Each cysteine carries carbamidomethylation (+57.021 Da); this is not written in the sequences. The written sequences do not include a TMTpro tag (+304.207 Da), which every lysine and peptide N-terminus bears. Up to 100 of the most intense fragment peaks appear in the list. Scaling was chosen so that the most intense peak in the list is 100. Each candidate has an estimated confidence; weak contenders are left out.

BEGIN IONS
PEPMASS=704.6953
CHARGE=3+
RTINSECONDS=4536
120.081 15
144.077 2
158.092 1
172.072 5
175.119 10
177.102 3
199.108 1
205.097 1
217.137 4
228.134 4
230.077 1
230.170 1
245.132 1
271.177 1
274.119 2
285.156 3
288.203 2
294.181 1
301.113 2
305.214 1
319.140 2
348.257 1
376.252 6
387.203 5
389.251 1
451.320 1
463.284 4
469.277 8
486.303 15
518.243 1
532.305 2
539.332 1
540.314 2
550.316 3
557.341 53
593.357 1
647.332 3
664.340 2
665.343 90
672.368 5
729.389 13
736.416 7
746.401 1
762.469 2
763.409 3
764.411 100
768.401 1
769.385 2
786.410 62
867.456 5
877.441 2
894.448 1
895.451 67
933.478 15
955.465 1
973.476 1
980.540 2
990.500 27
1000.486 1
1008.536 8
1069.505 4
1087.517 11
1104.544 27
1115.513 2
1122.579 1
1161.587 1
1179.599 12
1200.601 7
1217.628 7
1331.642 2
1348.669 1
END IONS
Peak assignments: 175.12 y1 +R; 288.20 y2 +L; 389.25 y3 +T; 486.30 y4 +P; 557.34 y5 +A; 672.37 y6 +D; 729.39 y7 +G; 786.41 y8 +G; 933.48 y9 +F; 990.50 y10 +G; 1104.54 y11 +N; 1217.63 y12 +L; 1348.67 y13 +M; 376.25 b1 +A; 463.28 b2 +S; 550.32 b3 +S; 665.34 b4 +D; 764.41 b5 +V; 895.45 b6 +M; 1008.54 b7 +L; 1122.58 b8 +N; 1179.60 b9 +G; 158.09 y1-NH3; 271.18 y2-NH3; 469.28 y4-NH3; 539.33 y5-H2O; 540.31 y5-NH3; 768.40 y8-H2O; 769.39 y8-NH3; 973.48 y10-NH3; 1087.52 y11-NH3; 1200.60 y12-NH3; 1331.64 y13-NH3; 532.31 b3-H2O; 647.33 b4-H2O; 746.40 b5-H2O; 877.44 b6-H2O; 1161.59 b9-H2O; 348.26 a1; 736.42 a5; 867.46 a6; 980.54 a7; 144.08 internal-NG-CO; 172.07 internal-NG; 177.10 internal-GF-CO; 199.11 internal-PT; 205.10 internal-GF; 217.14 internal-ML-CO; 228.13 internal-LN; 230.08 internal-GGD; 245.13 internal-ML; 285.16 internal-LNG; 301.11 internal-GGDA; 319.14 internal-NGF; 120.08 immonium F; 305.21 cleaved tag
Leading candidate: ASSDVMLNGFGGDAPTLR
How sure: high
Formula: C84[13C]7H147N23[15N]2O30S | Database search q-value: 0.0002 | Residues whose order the peaks leave open: none

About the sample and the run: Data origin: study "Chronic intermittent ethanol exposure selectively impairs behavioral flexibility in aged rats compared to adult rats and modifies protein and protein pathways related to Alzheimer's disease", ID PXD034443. Sample origin: Rattus norvegicus. Sample details: material: hippocampus; time: young adult (8 weeks old at start); tmt mix: ethanol gavage and water gavage rats; fraction: 23. The peptides come from proteins digested with trypsin. Spectra from Q Exactive HF.